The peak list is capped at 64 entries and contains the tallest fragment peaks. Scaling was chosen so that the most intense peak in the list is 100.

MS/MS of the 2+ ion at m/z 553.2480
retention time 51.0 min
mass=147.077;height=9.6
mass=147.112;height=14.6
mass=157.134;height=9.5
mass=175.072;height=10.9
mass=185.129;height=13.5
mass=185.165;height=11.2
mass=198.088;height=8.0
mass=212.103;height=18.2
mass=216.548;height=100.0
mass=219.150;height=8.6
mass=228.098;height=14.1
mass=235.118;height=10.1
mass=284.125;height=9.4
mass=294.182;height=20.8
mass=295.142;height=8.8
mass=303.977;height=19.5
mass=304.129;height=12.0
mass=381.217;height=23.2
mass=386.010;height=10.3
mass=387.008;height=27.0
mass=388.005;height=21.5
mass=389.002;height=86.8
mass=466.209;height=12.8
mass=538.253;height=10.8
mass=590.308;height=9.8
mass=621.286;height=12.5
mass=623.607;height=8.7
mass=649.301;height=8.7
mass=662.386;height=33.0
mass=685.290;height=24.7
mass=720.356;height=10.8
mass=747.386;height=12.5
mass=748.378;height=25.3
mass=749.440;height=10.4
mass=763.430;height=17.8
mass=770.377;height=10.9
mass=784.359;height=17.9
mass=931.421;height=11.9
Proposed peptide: SSFVM(ox)DEFK 99%
Mods: oxidation on M5
Formula: C49H72N10O17S
Monoisotopic mass: 1104.4798 Da
Error: +1.5 ppm
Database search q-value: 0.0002
Taxon: Danio rerio
Precursor neutral mass: 1104.481 Da
Assignments:
mass=147.077;height=9.6 a2
mass=147.112;height=14.6 y1
mass=157.134;height=9.5 ?
mass=175.072;height=10.9 b2
mass=185.129;height=13.5 ?
mass=185.165;height=11.2 ?
mass=198.088;height=8.0 ?
mass=212.103;height=18.2 ?
mass=216.548;height=100.0 ?
mass=219.150;height=8.6 ?
mass=228.098;height=14.1 ?
mass=235.118;height=10.1 ?
mass=284.125;height=9.4 ?
mass=294.182;height=20.8 y2
mass=295.142;height=8.8 ?
mass=303.977;height=19.5 ?
mass=304.129;height=12.0 b3-H2O
mass=381.217;height=23.2 ?
mass=386.010;height=10.3 ?
mass=387.008;height=27.0 ?
mass=388.005;height=21.5 ?
mass=389.002;height=86.8 ?
mass=466.209;height=12.8 y7++
mass=538.253;height=10.8 y4
mass=590.308;height=9.8 ?
mass=621.286;height=12.5 y5-CH4SO
mass=623.607;height=8.7 ?
mass=649.301;height=8.7 ?
mass=662.386;height=33.0 ?
mass=685.290;height=24.7 y5
mass=720.356;height=10.8 y6-CH4SO
mass=747.386;height=12.5 ?
mass=748.378;height=25.3 ?
mass=749.440;height=10.4 ?
mass=763.430;height=17.8 ?
mass=770.377;height=10.9 ?
mass=784.359;height=17.9 y6
mass=931.421;height=11.9 y7

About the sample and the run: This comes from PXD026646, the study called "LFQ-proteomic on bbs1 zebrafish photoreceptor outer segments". The sample analysed here came from Danio rerio. Experimental condition: material: photoreceptor outer segments (retina); genotype: bbs1 knockout; time: adult, 5 months; extract: sucrose gradient enriched outer segments. The protease here was trypsin. Instrument used: Q Exactive HF. Fragmentation used: HCD.